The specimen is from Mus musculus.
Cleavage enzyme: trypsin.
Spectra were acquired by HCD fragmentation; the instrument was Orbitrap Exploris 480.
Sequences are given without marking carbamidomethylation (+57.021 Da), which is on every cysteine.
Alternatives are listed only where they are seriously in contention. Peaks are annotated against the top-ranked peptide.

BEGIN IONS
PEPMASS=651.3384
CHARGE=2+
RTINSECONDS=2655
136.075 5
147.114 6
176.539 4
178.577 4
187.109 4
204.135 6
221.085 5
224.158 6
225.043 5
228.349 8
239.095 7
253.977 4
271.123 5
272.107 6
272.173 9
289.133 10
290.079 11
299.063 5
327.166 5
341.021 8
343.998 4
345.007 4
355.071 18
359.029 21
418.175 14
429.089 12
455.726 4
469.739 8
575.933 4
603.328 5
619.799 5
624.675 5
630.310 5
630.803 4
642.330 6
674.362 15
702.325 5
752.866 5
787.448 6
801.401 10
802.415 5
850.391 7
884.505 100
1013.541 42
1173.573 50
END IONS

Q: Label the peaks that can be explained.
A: 272.173 = y2 +PR; 603.328 = y5 +MTV; 674.362 = y6 +A; 787.448 = y7 +I; 884.505 = y8 +P; 1013.541 = y9 +E; 1173.573 = y10 +C; 289.133 = b2 +KC; 418.175 = b3 +E; 271.123 = b2-H2O; 272.107 = b2-NH3; 642.330 = precursor-H2O++; 290.079 = internal CE

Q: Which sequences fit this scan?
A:
- KCEPIAMTVPR	firm, 99%

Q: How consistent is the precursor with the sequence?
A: Against the calculated m/z of 651.3389, the error is -0.7 ppm.

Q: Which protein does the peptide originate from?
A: Coronin-1A (Coro1a, O89053), residues 344 to 354.

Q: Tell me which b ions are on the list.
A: b2 and b3.

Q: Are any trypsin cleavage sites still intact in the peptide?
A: 1 in total, after K1.